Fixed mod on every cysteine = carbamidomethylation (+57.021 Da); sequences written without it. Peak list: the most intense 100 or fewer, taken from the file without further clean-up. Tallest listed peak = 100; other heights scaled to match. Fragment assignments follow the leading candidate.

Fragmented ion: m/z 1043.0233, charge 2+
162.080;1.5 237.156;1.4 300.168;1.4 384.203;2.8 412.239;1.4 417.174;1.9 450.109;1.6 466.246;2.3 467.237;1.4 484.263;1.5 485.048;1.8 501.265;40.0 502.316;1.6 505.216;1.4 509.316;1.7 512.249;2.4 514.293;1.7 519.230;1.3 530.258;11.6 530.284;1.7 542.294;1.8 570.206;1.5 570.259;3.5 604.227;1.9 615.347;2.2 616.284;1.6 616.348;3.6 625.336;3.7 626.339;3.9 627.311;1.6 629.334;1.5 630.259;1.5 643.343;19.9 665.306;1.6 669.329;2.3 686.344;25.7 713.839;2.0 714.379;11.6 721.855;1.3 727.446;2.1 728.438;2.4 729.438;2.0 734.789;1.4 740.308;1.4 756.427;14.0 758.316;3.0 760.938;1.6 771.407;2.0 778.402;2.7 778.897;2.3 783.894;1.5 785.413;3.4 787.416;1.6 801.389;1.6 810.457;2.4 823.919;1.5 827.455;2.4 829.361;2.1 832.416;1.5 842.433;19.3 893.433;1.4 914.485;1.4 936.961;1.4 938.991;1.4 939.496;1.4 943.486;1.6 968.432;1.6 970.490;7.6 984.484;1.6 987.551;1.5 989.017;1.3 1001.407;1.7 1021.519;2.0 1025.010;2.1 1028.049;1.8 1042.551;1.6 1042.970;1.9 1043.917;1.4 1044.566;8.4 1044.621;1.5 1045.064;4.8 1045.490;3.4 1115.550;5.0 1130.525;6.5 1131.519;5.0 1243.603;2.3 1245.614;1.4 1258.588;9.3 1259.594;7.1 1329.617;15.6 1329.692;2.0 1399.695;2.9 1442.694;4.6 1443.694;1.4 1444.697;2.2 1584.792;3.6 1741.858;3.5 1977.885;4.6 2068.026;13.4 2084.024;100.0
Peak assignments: 501.265 is y5+ | 629.334 is y6+ | 686.344 is y7+ | 785.413 is y8+ | 842.433 is y9+ | 970.490 is y11+ | 1130.525 is y12+ | 1258.588 is y13+ | 1329.617 is y14+ | 665.306 is y14++ | 1442.694 is y15+ | 721.855 is y15++ | 778.402 is y16++ | 1741.858 is y17+ | 530.258 is b4+ | 643.343 is b5+ | 756.427 is b6+ | 827.455 is b7+ | 1115.550 is b9+ | 1243.603 is b11+ | 1399.695 is b13+ | 1584.792 is b15+ | 669.329 is y7-NH3+ | 512.249 is b4-H2O+ | 625.336 is b5-H2O+ | 615.347 is a5+ | 300.168 is int. WI | 417.174 is int. TEW | 542.294 is int. EWII | 778.897 is y16++ 13C | 1131.519 is y12+ 13C | 1259.594 is y13+ 13C | 1443.694 is y15+ 13C | 1444.697 is y15+ 13C2
Best hit: LTEWIIAQCGAGVGQPEAGK [near certain]
Calculated monoisotopic mass: 2084.0361 Da
Share of listed intensity explained: 49%
Bond coverage: 12 of 19
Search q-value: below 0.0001
Neutral mass: 2084.032 Da
Residues whose order the peaks leave open: L1-E3, G10-A11, P16-K20

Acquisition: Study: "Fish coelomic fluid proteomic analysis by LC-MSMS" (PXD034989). Proteins were subjected to digestion with trypsin. Acquisition instrument: timsTOF Pro.